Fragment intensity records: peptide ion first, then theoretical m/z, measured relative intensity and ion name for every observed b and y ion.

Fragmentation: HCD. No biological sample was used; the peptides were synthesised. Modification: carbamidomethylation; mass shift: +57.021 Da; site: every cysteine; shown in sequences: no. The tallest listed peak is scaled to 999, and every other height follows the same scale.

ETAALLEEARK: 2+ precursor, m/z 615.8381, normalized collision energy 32
147.113	30	y_1
231.098	70	b_2
302.135	170	b_3
373.172	180	b_4
373.214	90	y_6++
374.251	130	y_3
429.756	50	y_7++
465.274	100	y_8++
486.256	60	b_5
500.793	120	y_9++
503.294	150	y_4
551.317	100	y_10++
632.336	619	y_5
745.420	999	y_6
858.504	569	y_7
929.541	330	y_8
1000.579	330	y_9

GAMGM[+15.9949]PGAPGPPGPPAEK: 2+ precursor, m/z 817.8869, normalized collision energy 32
147.113	30	y_1
260.106	30	b_3
276.155	20	y_2
317.128	110	b_4
444.245	40	y_4
464.163	120	b_5
473.753	70	y_10++
509.272	10	y_11++
541.298	150	y_5
561.216	10	b_6
586.309	140	y_13++
598.320	50	y_6
618.237	20	b_7
689.275	100	b_8
695.372	120	y_7
792.425	410	y_8
849.446	120	y_9
946.499	999	y_10
1017.536	90	y_11
1074.558	70	y_12
1171.611	799	y_13

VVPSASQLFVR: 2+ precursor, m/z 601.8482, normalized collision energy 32
175.119	50	y_1
199.144	80	b_2
274.187	20	y_2
421.256	50	y_3
502.780	999	y_9++
534.340	70	y_4
662.398	70	y_5
749.430	170	y_6
820.468	270	y_7
907.500	410	y_8
1004.552	509	y_9

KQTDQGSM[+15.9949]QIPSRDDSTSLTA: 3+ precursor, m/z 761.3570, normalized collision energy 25
191.103	704	y_2
304.187	45	y_3
473.235	23	b_4
510.724	136	b_9++
567.266	295	b_10++
575.273	23	y_11++
601.294	45	b_5
658.315	23	b_6
745.348	23	b_7
794.873	23	b_14++
852.386	68	b_15++
895.902	68	b_16++
946.426	159	b_17++
989.942	613	b_18++
1020.441	91	b_9
1046.484	999	b_19++
1097.008	45	b_20++
1133.526	68	b_10
1149.538	159	y_11

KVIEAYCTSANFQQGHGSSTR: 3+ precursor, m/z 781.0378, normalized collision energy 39
175.119	634	y_1
228.171	192	b_2
276.167	154	y_2
322.659	115	y_6++
341.255	173	b_3
363.199	154	y_3
450.231	288	y_4
470.297	77	b_4
507.252	999	y_5
541.334	211	b_5
552.763	58	y_10++
644.311	461	y_6
645.303	77	y_12++
701.333	999	y_7
704.398	211	b_6
829.391	673	y_8
864.428	77	b_7
957.450	500	y_9
1104.518	288	y_10
1218.561	269	y_11
1289.598	115	y_12
1376.630	134	y_13
1477.678	58	y_14

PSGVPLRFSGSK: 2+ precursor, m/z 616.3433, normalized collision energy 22
147.113	60	y_1
185.092	80	b_2
234.145	50	y_2
242.114	90	b_3
291.166	30	y_3
341.182	589	b_4
446.256	50	y_8++
524.301	140	y_10++
543.291	40	b_11++
567.817	200	y_11++
891.505	999	y_8
941.520	40	b_9
1047.595	100	y_10
1085.574	60	b_11
1134.627	60	y_11

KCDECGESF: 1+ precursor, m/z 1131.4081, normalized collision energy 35
166.086	50	y_1
253.118	110	y_2
289.133	490	b_2
404.160	729	b_3
533.202	589	b_4
599.213	200	y_5
693.233	539	b_5
728.256	50	y_6
750.255	310	b_6
843.283	60	y_7
879.297	999	b_7
966.329	490	b_8
1003.313	50	y_8

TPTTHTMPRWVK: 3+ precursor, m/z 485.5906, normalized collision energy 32
147.113	705	y_1
199.108	323	b_2
246.181	73	y_2
269.635	103	b_5++
300.155	59	b_3
320.158	88	b_6++
343.211	88	y_5++
408.731	59	y_6++
459.255	147	y_7++
512.256	44	b_9++
527.784	602	y_8++
538.262	103	b_5
578.308	632	y_9++
605.295	176	b_10++
628.832	999	y_10++
639.310	59	b_6
654.830	103	b_11++
677.358	661	y_11++
685.414	837	y_5
816.455	308	y_6
917.503	514	y_7
1054.562	117	y_8